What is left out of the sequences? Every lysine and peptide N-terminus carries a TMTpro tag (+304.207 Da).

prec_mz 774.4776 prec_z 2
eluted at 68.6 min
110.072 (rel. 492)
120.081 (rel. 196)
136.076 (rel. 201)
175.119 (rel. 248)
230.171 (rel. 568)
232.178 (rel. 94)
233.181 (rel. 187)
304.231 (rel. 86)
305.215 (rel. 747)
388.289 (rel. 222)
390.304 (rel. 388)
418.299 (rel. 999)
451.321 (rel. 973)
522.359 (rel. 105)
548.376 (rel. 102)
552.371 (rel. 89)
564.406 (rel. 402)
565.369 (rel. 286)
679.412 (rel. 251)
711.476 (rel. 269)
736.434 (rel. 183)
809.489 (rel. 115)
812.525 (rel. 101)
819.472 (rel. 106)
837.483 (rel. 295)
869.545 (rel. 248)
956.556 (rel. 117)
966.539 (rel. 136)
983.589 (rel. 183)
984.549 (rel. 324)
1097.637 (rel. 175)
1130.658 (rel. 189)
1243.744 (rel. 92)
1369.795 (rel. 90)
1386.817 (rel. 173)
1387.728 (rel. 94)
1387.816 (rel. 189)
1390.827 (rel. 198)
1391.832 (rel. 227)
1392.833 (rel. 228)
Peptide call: LFNGTFLK
Confidence: very strong
Competing matches: none close
Mods: only the fixed ones
Mass error: +2.5 ppm
Explained intensity: 64%
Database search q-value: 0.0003
Taxon: Mus musculus
Observed mass: 1546.941 Da
Order taken from the database: none
Assignments:
- imm(F), 120.08
- intact tag, 305.22
- a1, 390.30
- b1, 418.30
- y1, 451.32
- y2, 564.41
- b2, 565.37
- b3, 679.41
- y3, 711.48
- b4, 736.43
- a5, 809.49
- y4, 812.53
- b5-H2O, 819.47
- b5, 837.48
- y5, 869.55
- a6, 956.56
- b6-H2O, 966.54
- y6, 983.59
- b6, 984.55
- b7, 1097.64
- y7, 1130.66

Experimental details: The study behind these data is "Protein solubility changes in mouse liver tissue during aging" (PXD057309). In terms of species, the sample is from Mus musculus. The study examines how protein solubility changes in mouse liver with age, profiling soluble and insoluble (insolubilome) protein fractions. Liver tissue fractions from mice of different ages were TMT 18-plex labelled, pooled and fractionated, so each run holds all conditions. Recorded for this sample: run type: fraction series; material: liver; fraction: 22. The digesting enzyme was trypsin. Instrument: Orbitrap Exploris 480; fragmentation: HCD.